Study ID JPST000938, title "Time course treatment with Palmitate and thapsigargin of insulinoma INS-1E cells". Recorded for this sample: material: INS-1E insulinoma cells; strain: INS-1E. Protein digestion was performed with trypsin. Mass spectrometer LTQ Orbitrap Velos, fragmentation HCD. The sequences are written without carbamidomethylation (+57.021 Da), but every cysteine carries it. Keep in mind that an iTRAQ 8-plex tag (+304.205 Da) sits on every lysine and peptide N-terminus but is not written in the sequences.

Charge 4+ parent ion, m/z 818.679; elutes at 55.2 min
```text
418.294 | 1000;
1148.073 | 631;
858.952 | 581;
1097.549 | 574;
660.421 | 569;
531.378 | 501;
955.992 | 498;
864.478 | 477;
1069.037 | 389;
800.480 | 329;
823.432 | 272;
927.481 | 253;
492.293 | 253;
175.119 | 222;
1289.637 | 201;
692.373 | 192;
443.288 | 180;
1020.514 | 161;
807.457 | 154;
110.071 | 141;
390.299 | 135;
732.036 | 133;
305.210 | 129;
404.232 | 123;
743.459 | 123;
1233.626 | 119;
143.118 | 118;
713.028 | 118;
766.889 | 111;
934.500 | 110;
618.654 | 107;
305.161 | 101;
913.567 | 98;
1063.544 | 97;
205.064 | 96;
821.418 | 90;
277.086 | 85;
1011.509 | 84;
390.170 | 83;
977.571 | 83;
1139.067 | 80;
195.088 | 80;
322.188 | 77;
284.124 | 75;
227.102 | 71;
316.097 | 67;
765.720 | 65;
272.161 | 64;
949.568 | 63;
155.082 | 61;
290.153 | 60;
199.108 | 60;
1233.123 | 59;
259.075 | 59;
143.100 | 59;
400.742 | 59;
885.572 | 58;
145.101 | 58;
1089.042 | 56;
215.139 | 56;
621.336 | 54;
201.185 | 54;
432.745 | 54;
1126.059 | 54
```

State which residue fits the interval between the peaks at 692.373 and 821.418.
A gap of 129.045 fits glutamate (E), residue mass 129.043.

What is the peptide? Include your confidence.
ILEM[+15.9949]GITGPEGHALSRPEELEAEAVFR, secure

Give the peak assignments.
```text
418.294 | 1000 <b1>;
1148.073 | 631 <y21^2+>;
858.952 | 581 <y15^2+>;
1097.549 | 574 <y20^2+>;
660.421 | 569 <b3>;
531.378 | 501 <b2>;
955.992 | 498 <y17^2+>;
864.478 | 477 <b5>;
1069.037 | 389 <y19^2+>;
800.480 | 329 <b5-CH4SO>;
823.432 | 272 <y14^2+>;
927.481 | 253 <y16^2+>;
492.293 | 253 <y4>;
175.119 | 222 <y1>;
1289.637 | 201 <y11>;
692.373 | 192 <y6>;
443.288 | 180 <n/a>;
1020.514 | 161 <y18^2+>;
807.457 | 154 <b4>;
110.071 | 141 <immonium H>;
390.299 | 135 <a1>;
732.036 | 133 <y20^3+>;
305.210 | 129 <whole tag>;
404.232 | 123 <y3-NH3>;
743.459 | 123 <b4-CH4SO>;
1233.626 | 119 <y23^2+ isotope>;
143.118 | 118 <n/a>;
713.028 | 118 <y19^3+>;
766.889 | 111 <y13^2+>;
934.500 | 110 <y8>;
618.654 | 107 <y16^3+>;
305.161 | 101 <y2-NH3>;
913.567 | 98 <b6-CH4SO>;
1063.544 | 97 <y9>;
205.064 | 96 <int. M[+15.9949]G>;
821.418 | 90 <y7>;
277.086 | 85 <int. EM[+15.9949]>;
1011.509 | 84 <y18-H2O^2+>;
390.170 | 83 <int. LEM[+15.9949]>;
977.571 | 83 <b6>;
1139.067 | 80 <y21-H2O^2+>;
195.088 | 80 <int. GH>;
322.188 | 77 <y2>;
284.124 | 75 <int. GPE>;
227.102 | 71 <int. PE>;
316.097 | 67 <n/a>;
765.720 | 65 <y21^3+>;
272.161 | 64 <int. GIT>;
949.568 | 63 <a6>;
155.082 | 61 <int. GP>;
290.153 | 60 <n/a>;
199.108 | 60 <int. PE-CO>;
1233.123 | 59 <y23^2+>;
259.075 | 59 <int. EM[+15.9949]-H2O>;
143.100 | 59 <n/a>;
400.742 | 59 <n/a>;
885.572 | 58 <n/a>;
145.101 | 58 <n/a>;
1089.042 | 56 <y20-NH3^2+>;
215.139 | 56 <int. IT>;
621.336 | 54 <y5>;
201.185 | 54 <n/a>;
432.745 | 54 <n/a>;
1126.059 | 54 <n/a>
```